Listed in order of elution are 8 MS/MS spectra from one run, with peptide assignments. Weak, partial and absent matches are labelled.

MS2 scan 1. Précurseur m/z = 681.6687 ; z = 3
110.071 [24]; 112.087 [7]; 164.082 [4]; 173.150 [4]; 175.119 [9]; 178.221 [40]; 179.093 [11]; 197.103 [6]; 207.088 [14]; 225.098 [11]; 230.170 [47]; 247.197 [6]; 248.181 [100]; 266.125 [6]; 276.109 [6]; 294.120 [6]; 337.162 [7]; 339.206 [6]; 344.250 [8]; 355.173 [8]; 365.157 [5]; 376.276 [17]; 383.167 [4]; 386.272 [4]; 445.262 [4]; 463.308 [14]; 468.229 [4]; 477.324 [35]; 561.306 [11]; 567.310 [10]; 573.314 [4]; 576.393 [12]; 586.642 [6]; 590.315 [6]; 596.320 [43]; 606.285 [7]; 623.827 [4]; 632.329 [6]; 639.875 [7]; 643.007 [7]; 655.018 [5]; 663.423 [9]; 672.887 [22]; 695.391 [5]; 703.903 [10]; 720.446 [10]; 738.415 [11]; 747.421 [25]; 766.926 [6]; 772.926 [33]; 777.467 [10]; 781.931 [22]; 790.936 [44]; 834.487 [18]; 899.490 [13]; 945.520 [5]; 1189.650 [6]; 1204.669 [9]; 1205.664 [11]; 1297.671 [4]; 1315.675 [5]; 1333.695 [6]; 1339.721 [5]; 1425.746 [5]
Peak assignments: Imm-H at 110.07, tag ion at 230.17, y1 at 376.28, y2 at 477.32, y3 at 576.39, y11-H2O++ at 623.83, y4 at 663.42, y5 at 720.45, y6 at 777.47, y7 at 834.49, y8-NH3 at 945.52, y12-H3PO4 at 1333.70
Sequence: (+229.16)-ASSHS(+79.97)SQSQGGGSVTK(+229.16), 0.50; alternatively (+229.16)-ASS(+79.97)HSSQSQGGGSVTK(+229.16), 0.20; alternatively (+229.16)-ASSHSS(+79.97)QSQGGGSVTK(+229.16), 0.10; alternatively (+229.16)-AS(+79.97)SHSSQSQGGGSVTK(+229.16), 0.10
These differ only in where the modification sits.

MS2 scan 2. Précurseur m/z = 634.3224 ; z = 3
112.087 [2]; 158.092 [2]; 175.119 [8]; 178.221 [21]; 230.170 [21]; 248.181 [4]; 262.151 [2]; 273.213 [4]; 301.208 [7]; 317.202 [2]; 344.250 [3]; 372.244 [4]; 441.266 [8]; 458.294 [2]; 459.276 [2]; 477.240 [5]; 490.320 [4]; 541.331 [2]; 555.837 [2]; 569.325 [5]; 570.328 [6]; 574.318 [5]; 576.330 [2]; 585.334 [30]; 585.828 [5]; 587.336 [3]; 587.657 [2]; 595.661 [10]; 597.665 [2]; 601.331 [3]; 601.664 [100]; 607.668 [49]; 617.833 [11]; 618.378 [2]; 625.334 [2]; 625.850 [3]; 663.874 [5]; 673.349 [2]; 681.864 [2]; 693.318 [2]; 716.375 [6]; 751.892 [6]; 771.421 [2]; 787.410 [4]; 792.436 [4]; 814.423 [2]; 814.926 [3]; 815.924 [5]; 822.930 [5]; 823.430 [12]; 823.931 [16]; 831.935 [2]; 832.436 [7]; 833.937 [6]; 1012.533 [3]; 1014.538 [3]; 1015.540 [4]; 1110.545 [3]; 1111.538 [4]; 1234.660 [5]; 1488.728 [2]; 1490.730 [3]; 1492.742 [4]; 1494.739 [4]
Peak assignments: Imm-R-NH3 at 112.09, y1-NH3 at 158.09, y1 at 175.12, tag ion at 230.17, y2 at 262.15, a1 at 273.21, b1 at 301.21, a2 at 344.25, b2 at 372.24, b3-H3PO4 at 441.27, y4 at 477.24, b7-H3PO4++ at 555.84, b4-H3PO4 at 569.33, prec-H3PO4+++ at 601.66, y9++ at 617.83, b9-H3PO4++ at 663.87, y10-NH3++ at 673.35, y10++ at 681.86, y6 at 693.32, y11-H3PO4++ at 716.38, y12-H3PO4++ at 751.89, b11-H3PO4++ at 771.42, y9 at 1234.66
Sequence: (+229.16)-AAS(+79.97)QPSK(+229.16)SEQSSR, 0.95

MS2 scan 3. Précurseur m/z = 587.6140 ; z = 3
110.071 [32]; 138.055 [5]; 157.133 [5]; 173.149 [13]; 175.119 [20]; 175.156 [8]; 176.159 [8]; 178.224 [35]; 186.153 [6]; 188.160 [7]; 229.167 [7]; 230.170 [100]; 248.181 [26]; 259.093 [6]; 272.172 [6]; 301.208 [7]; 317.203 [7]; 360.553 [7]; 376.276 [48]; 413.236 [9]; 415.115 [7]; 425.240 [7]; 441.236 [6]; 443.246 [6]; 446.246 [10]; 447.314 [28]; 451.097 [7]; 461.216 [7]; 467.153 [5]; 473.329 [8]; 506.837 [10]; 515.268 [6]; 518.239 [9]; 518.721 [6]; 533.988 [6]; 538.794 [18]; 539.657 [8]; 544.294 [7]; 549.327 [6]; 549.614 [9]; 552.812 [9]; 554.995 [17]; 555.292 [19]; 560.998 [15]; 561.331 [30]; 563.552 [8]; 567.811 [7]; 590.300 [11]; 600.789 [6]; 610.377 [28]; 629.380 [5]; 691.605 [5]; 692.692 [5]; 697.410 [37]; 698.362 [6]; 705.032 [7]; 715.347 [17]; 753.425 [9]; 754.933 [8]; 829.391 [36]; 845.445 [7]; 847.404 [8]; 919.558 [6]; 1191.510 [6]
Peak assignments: Imm-H at 110.07, tag ion at 230.17, b1 at 317.20, y1 at 376.28, b2 at 446.25, y2 at 447.31, b3-H3PO4 at 515.27, y3 at 610.38, y4 at 697.41, b5-H3PO4 at 715.35, b6-H3PO4 at 829.39
Sequence: (+229.16)-SES(+79.97)AENHSYAK(+229.16), 0.99

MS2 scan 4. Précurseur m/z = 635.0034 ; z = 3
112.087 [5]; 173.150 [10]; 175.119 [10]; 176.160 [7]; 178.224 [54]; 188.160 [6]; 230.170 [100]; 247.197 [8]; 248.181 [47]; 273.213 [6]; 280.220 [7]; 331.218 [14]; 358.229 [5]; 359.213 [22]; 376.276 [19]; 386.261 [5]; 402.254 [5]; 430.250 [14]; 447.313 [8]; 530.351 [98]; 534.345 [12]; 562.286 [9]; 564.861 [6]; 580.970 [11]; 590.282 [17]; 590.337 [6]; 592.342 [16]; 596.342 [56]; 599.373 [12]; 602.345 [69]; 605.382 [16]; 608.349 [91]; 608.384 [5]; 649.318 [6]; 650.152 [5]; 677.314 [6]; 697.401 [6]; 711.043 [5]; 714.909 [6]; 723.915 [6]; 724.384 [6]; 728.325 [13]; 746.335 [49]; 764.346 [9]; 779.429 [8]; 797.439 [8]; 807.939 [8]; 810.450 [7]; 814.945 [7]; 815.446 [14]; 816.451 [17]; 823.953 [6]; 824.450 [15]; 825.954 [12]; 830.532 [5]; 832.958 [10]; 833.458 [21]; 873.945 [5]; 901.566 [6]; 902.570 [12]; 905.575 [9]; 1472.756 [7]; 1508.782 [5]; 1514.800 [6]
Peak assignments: tag ion at 230.17, a1 at 331.22, b1 at 359.21, y1 at 376.28, a2 at 402.25, b2 at 430.25, y2 at 447.31, y6++ at 530.35, y3 at 534.35, a3 at 562.29, y7-H3PO4++ at 564.86, b3 at 590.28, prec-H3PO4+++ at 602.35, y4 at 605.38, a4 at 649.32, b4 at 677.31, y10-H3PO4++ at 723.92, b5-H3PO4 at 746.34
Sequence: (+229.16)-EAC(+57.02)SS(+79.97)PK(+229.16)ASAK(+229.16), 0.99

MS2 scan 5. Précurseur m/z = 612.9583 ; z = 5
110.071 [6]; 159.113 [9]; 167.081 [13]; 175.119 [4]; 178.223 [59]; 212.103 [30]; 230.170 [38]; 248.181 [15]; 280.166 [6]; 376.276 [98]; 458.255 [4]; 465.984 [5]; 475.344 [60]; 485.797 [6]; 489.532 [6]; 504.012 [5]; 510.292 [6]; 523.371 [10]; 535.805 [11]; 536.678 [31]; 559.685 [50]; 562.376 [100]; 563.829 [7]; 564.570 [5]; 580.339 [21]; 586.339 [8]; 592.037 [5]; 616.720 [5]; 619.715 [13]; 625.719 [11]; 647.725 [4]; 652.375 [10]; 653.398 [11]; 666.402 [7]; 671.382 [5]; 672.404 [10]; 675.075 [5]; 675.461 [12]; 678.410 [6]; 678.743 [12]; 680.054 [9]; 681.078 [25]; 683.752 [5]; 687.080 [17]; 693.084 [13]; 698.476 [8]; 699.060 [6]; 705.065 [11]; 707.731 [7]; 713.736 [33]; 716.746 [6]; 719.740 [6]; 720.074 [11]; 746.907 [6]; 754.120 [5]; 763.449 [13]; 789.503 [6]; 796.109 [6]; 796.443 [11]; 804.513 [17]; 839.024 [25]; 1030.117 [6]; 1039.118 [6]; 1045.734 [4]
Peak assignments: int PN at 212.10, tag ion at 230.17, y1 at 376.28, b6+++ at 465.98, y2 at 475.34, y7-NH3++ at 485.80, b3++ at 523.37, b8+++ at 536.68, y3 at 562.38, y4 at 675.46, b6++ at 698.48, y5 at 789.50, b15+++ at 796.11, b15+++ isotope at 796.44, b8++ at 804.51, b9-H3PO4++ at 839.02, b13-H3PO4++ at 1039.12, b3 at 1045.73
Sequence: (+229.16)-K(+229.16)TK(+229.16)PPRPDS(+79.97)PTTTPNISVK(+229.16), 0.95

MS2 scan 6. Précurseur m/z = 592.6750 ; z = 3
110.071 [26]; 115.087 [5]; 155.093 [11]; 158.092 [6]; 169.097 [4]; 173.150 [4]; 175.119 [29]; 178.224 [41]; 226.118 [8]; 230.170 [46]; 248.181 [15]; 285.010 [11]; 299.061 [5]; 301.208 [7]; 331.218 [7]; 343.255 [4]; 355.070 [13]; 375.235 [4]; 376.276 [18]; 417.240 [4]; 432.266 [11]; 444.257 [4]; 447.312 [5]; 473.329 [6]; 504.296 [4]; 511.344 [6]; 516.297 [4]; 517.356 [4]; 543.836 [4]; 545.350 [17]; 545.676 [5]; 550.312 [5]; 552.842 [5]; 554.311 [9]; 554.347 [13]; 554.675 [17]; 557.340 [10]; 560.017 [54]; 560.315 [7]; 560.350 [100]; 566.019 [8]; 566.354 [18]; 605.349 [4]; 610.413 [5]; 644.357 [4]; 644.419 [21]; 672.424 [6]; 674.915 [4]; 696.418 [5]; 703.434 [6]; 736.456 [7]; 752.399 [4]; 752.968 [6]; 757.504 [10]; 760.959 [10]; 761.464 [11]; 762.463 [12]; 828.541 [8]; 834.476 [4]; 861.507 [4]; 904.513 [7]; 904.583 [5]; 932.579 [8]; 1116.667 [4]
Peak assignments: Imm-H at 110.07, y1-NH3 at 158.09, y1 at 175.12, tag ion at 230.17, b1 at 331.22, y3 at 375.24, b2 at 432.27, y4-H3PO4 at 444.26, a3 at 517.36, b3 at 545.35, b8-NH3++ at 552.84, y5-H3PO4 at 557.34, prec-H3PO4+++ at 560.02, prec-H3PO4+++ isotope at 560.35, b4 at 644.42, b5 at 757.50, b6 at 828.54
Sequence: (+229.16)-TTIVIAHRLS(+79.97)TVR, 0.95

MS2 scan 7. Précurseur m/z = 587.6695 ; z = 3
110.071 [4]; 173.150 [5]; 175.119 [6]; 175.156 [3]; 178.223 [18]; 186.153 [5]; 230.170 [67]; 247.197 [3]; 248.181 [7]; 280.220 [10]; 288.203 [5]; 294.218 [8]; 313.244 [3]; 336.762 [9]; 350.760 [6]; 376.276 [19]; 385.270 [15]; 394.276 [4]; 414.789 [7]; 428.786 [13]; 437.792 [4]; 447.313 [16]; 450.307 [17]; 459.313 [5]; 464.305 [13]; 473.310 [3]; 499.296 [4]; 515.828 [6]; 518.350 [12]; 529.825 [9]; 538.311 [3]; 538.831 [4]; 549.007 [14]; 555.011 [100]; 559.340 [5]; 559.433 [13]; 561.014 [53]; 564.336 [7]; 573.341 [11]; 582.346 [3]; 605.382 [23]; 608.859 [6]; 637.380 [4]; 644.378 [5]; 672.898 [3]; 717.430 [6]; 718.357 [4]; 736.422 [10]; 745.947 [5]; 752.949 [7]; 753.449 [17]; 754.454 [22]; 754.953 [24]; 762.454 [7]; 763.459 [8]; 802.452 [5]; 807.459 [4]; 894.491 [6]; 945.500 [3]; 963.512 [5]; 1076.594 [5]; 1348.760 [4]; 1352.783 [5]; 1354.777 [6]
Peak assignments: tag ion at 230.17, b1++ at 294.22, b2++ at 350.76, y1 at 376.28, b3-H3PO4++ at 385.27, b4-H3PO4++ at 428.79, y2 at 447.31, b5-H3PO4++ at 464.31, y3 at 518.35, b6-H3PO4++ at 529.83, prec-H3PO4+++ at 555.01, a1 at 559.43, b7-H3PO4++ at 573.34, y4 at 605.38, b8-H3PO4++ at 608.86, b9-H3PO4++ at 644.38, y5 at 736.42, y6 at 807.46, y7 at 894.49, y8-H3PO4 at 963.51, y9-H3PO4 at 1076.59
Sequence: (+229.16)-K(+229.16)LS(+79.97)SAMSAAK(+229.16), 0.90; alternatively (+229.16)-K(+229.16)LSS(+79.97)AMSAAK(+229.16), 0.05
These differ only in where the modification sits.

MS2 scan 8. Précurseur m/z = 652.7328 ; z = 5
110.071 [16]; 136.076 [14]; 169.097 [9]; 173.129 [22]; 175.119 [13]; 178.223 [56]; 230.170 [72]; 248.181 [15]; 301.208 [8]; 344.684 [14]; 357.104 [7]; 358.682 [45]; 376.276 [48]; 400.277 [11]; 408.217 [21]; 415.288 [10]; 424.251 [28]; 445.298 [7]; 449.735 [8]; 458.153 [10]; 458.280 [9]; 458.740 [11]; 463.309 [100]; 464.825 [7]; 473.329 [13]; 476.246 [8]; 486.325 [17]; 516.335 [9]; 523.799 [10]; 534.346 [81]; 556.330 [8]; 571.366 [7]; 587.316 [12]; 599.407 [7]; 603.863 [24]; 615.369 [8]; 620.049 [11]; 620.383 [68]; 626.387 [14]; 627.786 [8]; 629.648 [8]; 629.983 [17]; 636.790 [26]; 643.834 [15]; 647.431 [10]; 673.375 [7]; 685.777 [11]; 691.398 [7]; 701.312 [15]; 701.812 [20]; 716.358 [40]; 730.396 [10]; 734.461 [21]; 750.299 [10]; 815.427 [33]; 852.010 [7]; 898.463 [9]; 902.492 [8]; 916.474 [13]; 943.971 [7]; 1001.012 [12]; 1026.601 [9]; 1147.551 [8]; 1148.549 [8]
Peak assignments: Imm-H at 110.07, Imm-Y at 136.08, tag ion at 230.17, b4++ at 358.68, y1 at 376.28, b5++ at 408.22, int GK(+229.16) at 415.29, b2 at 424.25, y2-H2O at 445.30, b6-H2O++ at 449.74, b6++ at 458.74, y2 at 463.31, int AGK(+229.16) at 486.33, y3-H2O at 516.34, y3 at 534.35, b3 at 587.32, int K(+229.16)LQ at 599.41, int EAGK(+229.16) at 615.37, b10-H3PO4++ at 636.79, y4 at 647.43, b10++ at 685.78, b11-H3PO4++ at 701.31, b11-H3PO4++ isotope at 701.81, b4 at 716.36, y5 at 734.46, b11++ at 750.30, b5 at 815.43, b6-H2O at 898.46, b6 at 916.47, b14-H3PO4++ at 943.97
Sequence: (+229.16)-GHYEVTGS(+79.97)DDEAGK(+229.16)LQGSGVSLASK(+229.16), 0.95

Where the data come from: The biological source of the sample is Mus musculus. Phosphoproteomic comparison of IRE1 knockout mouse embryonic fibroblasts with knockout cells re-expressing HA-tagged IRE1, grown in 25 mM glucose medium. Biological replicates of both genotypes were TMT-labelled, pooled and analysed in a single multiplexed run after phosphopeptide enrichment. Sample details: strain: mouse embryonic fibroblasts; material: cells; medium: 25 mM glucose medium; extract: Fe-NTA phosphopeptide enrichment; mixed genotypes: IRE1 knockout and IRE1 knockout with IRE1-HA re-expression. Proteins were cut into peptides with trypsin. Which instrument and fragmentation? Orbitrap Fusion Lumos and HCD.